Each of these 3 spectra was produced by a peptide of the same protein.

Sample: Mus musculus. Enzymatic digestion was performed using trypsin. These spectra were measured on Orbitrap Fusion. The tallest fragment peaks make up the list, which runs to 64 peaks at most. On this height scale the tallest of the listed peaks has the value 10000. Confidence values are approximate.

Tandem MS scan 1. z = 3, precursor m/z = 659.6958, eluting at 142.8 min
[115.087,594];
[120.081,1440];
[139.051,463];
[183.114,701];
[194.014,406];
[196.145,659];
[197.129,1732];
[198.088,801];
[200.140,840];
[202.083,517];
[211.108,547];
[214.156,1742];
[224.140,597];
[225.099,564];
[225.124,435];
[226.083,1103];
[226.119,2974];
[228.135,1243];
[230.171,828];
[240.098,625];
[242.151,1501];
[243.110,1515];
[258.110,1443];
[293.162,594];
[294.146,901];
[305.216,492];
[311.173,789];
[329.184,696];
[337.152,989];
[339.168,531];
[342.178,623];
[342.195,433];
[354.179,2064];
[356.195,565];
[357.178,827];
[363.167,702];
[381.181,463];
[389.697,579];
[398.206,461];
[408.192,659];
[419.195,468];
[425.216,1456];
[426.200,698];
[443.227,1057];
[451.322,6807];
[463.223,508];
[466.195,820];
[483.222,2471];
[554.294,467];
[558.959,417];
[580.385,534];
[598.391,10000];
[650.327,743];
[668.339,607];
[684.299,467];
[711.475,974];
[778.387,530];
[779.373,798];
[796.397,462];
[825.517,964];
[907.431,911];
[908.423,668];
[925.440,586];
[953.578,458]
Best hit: QLSNPQQEVQNIFK(tmtpro) (0.99)
Interpreted peaks: {"120.081": "imm(F)", "200.140": "int. VQ-CO", "202.083": "int. SN", "214.156": "a2", "224.140": "b2-H2O", "225.124": "b2-NH3", "226.119": "int. PQ", "228.135": "int. VQ", "240.098": "int. QE-H2O", "242.151": "b2", "243.110": "int. QN", "258.110": "int. QE", "305.216": "cleaved tag", "311.173": "b3-H2O", "329.184": "b3", "339.168": "int. QEV-H2O", "342.178": "int. VQN", "354.179": "int. PQQ", "356.195": "int. QNI", "357.178": "int. QEV", "425.216": "b4-H2O", "426.200": "b4-NH3", "443.227": "b4", "451.322": "y1", "483.222": "int. PQQE", "598.391": "y2", "650.327": "b6-H2O", "668.339": "b6", "711.475": "y3", "778.387": "b7-H2O", "779.373": "b7-NH3", "796.397": "b7", "825.517": "y4", "907.431": "b8-H2O", "908.423": "b8-NH3", "925.440": "b8", "953.578": "y5"}

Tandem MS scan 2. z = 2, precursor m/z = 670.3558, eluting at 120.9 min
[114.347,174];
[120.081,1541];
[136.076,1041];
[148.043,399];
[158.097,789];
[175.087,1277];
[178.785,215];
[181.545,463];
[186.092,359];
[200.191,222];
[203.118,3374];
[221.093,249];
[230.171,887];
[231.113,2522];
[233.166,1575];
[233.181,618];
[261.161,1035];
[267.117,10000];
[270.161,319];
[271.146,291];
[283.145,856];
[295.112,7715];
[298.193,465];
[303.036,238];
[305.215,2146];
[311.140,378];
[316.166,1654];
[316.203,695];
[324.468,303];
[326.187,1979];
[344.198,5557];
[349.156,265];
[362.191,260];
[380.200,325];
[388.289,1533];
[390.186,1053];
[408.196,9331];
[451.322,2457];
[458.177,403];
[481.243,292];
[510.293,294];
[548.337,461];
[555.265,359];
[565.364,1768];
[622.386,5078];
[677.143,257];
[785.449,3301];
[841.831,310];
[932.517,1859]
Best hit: M(ox)FIFYGNK(tmtpro) (0.99)
Interpreted peaks: {"120.081": "imm(F)", "136.076": "imm(Y)", "221.093": "int. YG", "231.113": "b2-CH4SO", "233.166": "int. FI-CO", "261.161": "int. FI", "267.117": "a2", "283.145": "int. FY-CO", "295.112": "b2", "305.215": "cleaved tag", "311.140": "int. FY", "344.198": "b3-CH4SO", "380.200": "a3", "390.186": "b3-H2O", "408.196": "b3", "451.322": "y1", "481.243": "int. IFYG", "548.337": "y2-NH3", "555.265": "b4", "565.364": "y2", "622.386": "y3", "785.449": "y4", "932.517": "y5"}

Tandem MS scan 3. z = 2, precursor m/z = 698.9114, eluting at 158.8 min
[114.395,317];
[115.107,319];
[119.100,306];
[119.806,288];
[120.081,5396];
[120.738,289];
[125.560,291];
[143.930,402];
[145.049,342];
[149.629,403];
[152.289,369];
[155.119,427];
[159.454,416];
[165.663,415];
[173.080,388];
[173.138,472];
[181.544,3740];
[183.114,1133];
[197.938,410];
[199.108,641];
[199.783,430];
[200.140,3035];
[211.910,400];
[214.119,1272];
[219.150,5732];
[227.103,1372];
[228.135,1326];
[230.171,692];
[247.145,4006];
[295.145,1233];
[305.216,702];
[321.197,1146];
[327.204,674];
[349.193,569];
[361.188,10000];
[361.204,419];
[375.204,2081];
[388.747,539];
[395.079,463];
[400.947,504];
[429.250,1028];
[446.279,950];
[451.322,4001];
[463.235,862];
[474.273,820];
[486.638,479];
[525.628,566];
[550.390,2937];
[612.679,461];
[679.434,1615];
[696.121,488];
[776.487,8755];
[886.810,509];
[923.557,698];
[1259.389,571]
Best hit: FVNLFPEVK(tmtpro) (0.99)
Interpreted peaks: {"120.081": "imm(F)", "199.108": "int. PE-CO", "200.140": "int. NL-CO", "214.119": "int. VN", "219.150": "a2", "227.103": "int. PE", "228.135": "int. NL", "247.145": "b2", "305.216": "cleaved tag", "327.204": "int. VNL", "361.188": "b3", "375.204": "int. NLF", "388.747": "y4++", "446.279": "a4", "451.322": "y1", "474.273": "b4", "550.390": "y2", "679.434": "y3", "776.487": "y4", "923.557": "y5"}

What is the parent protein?
AP-2 complex subunit alpha-2 (Ap2a2, P17427).

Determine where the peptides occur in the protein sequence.
FVNLFPEVK (547-555), MFIFYGNK (737-744), QLSNPQQEVQNIFK (842-855).

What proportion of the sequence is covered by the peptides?
They cover 3% of the protein, 31 of its 938 residues.